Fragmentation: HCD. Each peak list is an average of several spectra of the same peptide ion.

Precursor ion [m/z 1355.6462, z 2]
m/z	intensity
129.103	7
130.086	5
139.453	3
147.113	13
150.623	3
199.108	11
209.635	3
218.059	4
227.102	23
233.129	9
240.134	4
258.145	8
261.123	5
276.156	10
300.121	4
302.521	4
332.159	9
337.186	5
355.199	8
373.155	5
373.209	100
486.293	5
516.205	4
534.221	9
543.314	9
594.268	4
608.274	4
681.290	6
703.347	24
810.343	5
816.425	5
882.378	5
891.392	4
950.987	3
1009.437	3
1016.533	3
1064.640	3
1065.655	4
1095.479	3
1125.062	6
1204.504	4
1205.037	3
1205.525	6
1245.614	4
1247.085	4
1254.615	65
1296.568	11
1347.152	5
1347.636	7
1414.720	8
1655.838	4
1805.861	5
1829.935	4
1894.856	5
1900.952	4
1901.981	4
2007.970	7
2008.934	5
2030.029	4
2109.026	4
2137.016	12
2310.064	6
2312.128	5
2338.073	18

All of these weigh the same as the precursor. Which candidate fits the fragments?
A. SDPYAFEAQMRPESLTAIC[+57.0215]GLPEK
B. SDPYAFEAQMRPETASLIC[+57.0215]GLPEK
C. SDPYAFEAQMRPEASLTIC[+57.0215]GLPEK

SDPYAFEAQMRPETASLIC[+57.0215]GLPEK (B). For the b and y ions, the match counts are 22 for A, 24 for B and 22 for C.

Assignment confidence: 99%
Peak assignments:
129.103 → y1-H2O
130.086 → y1-NH3
147.113 → y1
199.108 → internal PE-CO
218.059 → internal C[+57.0215]G
227.102 → internal PE
233.129 → internal PY-CO
258.145 → y2-H2O
261.123 → internal PY
276.156 → y2
300.121 → b3
332.159 → internal PYA
355.199 → y3-H2O
373.209 → y3
486.293 → y4
516.205 → b5-H2O
534.221 → b5
543.314 → y5
608.274 → internal PYAFE
681.290 → b6
703.347 → y6
810.343 → b7
816.425 → y7
882.378 → b16-H2O 2+
891.392 → b16 2+
950.987 → y17 2+
1009.437 → b9
1016.533 → y9
1245.614 → y22-H2O 2+
1254.615 → y22 2+
1296.568 → b11
1347.152 → p-NH3 2+
1347.636 → p-NH3 2+ isotope
1414.720 → y13
1829.935 → y16
1894.856 → b17
1900.952 → y17
1901.981 → y17 isotope
2007.970 → b18
2030.029 → y18
2310.064 → a21
2338.073 → b21